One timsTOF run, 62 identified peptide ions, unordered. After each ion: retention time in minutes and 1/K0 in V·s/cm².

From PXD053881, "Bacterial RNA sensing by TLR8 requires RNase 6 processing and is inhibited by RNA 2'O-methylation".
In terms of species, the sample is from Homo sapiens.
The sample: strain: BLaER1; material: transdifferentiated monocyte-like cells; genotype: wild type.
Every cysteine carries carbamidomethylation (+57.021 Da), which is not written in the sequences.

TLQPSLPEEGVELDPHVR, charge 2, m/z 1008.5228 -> 1/K0 1.145, RT 62.4 min
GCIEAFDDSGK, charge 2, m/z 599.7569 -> 1/K0 0.876, RT 26.6 min
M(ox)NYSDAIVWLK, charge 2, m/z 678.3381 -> 1/K0 0.957, RT 70.7 min
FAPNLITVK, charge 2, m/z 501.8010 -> 1/K0 0.832, RT 51.0 min
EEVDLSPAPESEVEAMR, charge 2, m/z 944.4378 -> 1/K0 1.100, RT 59.8 min
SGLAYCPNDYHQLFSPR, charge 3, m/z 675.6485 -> 1/K0 0.891, RT 63.3 min
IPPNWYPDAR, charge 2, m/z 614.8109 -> 1/K0 0.894, RT 45.5 min
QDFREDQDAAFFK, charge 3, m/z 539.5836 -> 1/K0 0.807, RT 46.1 min
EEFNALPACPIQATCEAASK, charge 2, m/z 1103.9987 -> 1/K0 1.214, RT 65.0 min
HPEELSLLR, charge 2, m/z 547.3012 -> 1/K0 0.878, RT 32.6 min
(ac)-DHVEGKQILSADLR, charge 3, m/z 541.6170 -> 1/K0 0.762, RT 72.3 min
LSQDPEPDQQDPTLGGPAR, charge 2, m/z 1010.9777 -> 1/K0 1.127, RT 33.5 min
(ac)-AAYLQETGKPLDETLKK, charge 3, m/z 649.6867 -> 1/K0 0.866, RT 43.9 min
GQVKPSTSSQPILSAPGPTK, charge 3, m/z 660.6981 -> 1/K0 0.832, RT 28.4 min
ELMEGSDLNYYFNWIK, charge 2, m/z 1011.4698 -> 1/K0 1.162, RT 88.9 min
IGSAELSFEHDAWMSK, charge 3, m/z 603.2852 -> 1/K0 0.852, RT 61.8 min
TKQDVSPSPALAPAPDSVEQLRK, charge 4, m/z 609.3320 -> 1/K0 0.901, RT 41.8 min
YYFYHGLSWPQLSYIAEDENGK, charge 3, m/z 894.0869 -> 1/K0 0.973, RT 83.5 min
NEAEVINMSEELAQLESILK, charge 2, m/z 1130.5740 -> 1/K0 1.237, RT 94.8 min
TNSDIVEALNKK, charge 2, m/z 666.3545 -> 1/K0 0.981, RT 27.6 min
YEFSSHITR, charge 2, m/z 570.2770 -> 1/K0 0.874, RT 21.9 min
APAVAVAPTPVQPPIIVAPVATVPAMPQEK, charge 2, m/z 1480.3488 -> 1/K0 1.438, RT 85.0 min
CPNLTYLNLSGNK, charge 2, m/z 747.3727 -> 1/K0 0.988, RT 56.7 min
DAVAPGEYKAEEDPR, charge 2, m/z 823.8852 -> 1/K0 1.132, RT 20.1 min
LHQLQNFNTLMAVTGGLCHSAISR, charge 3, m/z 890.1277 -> 1/K0 1.093, RT 74.6 min
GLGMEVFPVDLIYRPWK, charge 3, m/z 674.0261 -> 1/K0 0.900, RT 88.8 min
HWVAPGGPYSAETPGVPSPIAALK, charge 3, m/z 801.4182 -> 1/K0 0.942, RT 72.4 min
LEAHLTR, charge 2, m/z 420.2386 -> 1/K0 0.757, RT 13.1 min
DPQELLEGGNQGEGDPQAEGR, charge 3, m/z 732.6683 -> 1/K0 0.866, RT 45.2 min
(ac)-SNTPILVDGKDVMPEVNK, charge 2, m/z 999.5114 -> 1/K0 1.144, RT 64.9 min
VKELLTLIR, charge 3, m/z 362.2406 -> 1/K0 0.746, RT 51.5 min
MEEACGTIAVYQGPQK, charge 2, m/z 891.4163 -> 1/K0 1.078, RT 39.6 min
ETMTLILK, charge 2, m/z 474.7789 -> 1/K0 0.813, RT 50.0 min
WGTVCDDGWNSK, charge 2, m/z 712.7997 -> 1/K0 0.953, RT 41.6 min
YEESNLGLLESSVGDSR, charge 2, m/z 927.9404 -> 1/K0 1.126, RT 64.4 min
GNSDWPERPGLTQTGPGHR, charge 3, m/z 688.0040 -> 1/K0 0.930, RT 27.4 min
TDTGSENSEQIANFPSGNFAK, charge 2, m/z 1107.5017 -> 1/K0 1.169, RT 56.5 min
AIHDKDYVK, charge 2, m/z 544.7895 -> 1/K0 0.891, RT 4.3 min
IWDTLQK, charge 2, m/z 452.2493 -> 1/K0 0.792, RT 31.8 min
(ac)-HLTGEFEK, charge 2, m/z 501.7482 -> 1/K0 0.867, RT 23.1 min
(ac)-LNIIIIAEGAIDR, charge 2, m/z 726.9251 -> 1/K0 0.993, RT 94.0 min
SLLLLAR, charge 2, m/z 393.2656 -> 1/K0 0.756, RT 54.3 min
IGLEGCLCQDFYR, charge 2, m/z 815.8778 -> 1/K0 1.031, RT 69.8 min
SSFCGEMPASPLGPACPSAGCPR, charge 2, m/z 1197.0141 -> 1/K0 1.213, RT 61.6 min
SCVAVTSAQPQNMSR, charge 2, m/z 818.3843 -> 1/K0 1.031, RT 23.6 min
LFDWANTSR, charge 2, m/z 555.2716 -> 1/K0 0.861, RT 53.2 min
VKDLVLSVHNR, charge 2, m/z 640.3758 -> 1/K0 0.956, RT 17.2 min
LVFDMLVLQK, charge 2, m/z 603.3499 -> 1/K0 0.911, RT 83.2 min
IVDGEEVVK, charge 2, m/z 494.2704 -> 1/K0 0.821, RT 19.0 min
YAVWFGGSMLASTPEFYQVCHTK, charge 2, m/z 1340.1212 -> 1/K0 1.410, RT 84.1 min
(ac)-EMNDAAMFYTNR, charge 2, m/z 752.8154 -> 1/K0 0.995, RT 63.9 min
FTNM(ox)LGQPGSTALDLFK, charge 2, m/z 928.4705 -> 1/K0 1.121, RT 78.4 min
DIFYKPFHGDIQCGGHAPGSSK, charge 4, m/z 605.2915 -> 1/K0 0.910, RT 41.2 min
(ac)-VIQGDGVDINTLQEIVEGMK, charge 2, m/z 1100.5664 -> 1/K0 1.228, RT 94.8 min
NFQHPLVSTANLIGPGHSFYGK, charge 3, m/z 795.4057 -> 1/K0 1.033, RT 67.8 min
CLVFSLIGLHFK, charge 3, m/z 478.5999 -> 1/K0 0.798, RT 85.0 min
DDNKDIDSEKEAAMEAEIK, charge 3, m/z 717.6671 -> 1/K0 0.875, RT 37.3 min
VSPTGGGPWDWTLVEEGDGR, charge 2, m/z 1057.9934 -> 1/K0 1.137, RT 80.2 min
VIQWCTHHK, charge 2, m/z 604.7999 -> 1/K0 0.901, RT 8.7 min
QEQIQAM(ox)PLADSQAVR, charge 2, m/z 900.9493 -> 1/K0 1.080, RT 36.5 min
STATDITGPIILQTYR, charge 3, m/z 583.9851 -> 1/K0 0.895, RT 71.0 min
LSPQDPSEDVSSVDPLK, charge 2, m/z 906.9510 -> 1/K0 1.076, RT 61.8 min